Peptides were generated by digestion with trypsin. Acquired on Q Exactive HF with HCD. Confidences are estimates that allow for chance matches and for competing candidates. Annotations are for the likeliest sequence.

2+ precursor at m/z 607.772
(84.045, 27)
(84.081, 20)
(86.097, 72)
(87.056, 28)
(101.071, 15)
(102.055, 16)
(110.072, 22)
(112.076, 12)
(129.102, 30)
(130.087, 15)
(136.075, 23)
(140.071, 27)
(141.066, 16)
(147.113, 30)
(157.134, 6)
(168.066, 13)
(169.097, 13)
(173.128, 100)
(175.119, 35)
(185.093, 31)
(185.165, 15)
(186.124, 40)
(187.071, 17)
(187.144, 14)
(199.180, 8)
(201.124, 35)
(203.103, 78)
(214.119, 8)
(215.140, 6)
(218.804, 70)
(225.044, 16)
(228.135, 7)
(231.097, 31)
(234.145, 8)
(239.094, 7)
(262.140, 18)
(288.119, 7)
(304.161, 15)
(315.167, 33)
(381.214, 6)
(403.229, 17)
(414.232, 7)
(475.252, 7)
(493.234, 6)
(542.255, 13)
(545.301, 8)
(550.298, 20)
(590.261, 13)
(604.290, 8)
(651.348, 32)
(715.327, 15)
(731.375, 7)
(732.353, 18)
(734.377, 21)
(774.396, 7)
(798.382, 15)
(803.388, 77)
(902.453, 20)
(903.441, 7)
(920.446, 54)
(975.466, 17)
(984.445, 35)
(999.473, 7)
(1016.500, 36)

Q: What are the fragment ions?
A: 175.119 -> y1 | 304.161 -> y2 | 403.229 -> y3 | 550.298 -> y4 | 651.348 -> y5 | 798.382 -> y6 | 984.445 -> y8 | 231.097 -> b2 | 288.119 -> b3 | 920.446 -> y8-CH4SO | 203.103 -> a2 | 84.045 -> immonium E-H2O | 102.055 -> immonium E

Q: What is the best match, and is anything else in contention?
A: TEGEM(ox)TFVER - firm

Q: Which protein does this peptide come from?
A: SAXO downstream of blistered (Sdb, A1Z9M5), residues 950 to 959.

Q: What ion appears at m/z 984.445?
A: What appears at m/z 984.445 is y8, namely the last 8 residues (GEMTFVER), charge 1+.